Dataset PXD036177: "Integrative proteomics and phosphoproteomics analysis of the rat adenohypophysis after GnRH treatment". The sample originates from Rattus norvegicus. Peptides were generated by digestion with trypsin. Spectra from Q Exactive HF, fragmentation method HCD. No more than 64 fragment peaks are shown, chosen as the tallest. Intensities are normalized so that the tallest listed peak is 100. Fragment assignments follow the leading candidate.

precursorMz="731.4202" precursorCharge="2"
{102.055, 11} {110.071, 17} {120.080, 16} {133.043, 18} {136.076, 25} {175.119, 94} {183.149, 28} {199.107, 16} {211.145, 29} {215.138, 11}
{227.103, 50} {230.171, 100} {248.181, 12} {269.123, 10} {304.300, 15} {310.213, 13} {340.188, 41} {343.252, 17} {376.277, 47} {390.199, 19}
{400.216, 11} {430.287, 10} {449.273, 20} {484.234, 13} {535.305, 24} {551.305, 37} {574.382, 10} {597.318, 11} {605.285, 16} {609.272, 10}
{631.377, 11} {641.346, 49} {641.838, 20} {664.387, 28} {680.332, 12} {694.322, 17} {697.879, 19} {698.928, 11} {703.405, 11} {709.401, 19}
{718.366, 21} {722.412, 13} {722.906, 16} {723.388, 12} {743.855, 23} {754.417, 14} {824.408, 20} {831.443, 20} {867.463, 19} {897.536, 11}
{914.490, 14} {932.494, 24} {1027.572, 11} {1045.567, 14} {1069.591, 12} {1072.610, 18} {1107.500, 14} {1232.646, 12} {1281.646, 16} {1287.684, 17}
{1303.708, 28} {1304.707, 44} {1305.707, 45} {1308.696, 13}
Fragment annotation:
175.119	y1
631.377	y5
1072.610	y9
390.199	b1
605.285	b3
718.366	b4
831.443	b5
932.494	b6
1045.567	b7
1287.684	b9
400.216	y3-17
914.490	b6-18
1027.572	b7-18
722.412	p-18^2
722.906	p-17^2
102.055	imm E
133.043	imm C(cam)
First choice: (tmt)-C(cam)NTLITLIER (high)
Mods: a TMT 6/10/11-plex tag on the N-terminus and carbamidomethylation on C1; Chemical formula: C60[13C]4H113N16[15N]O19S; Error: +2.4 ppm; Share of listed intensity explained: 25%; Backbone bonds with an ion: 7 of 9; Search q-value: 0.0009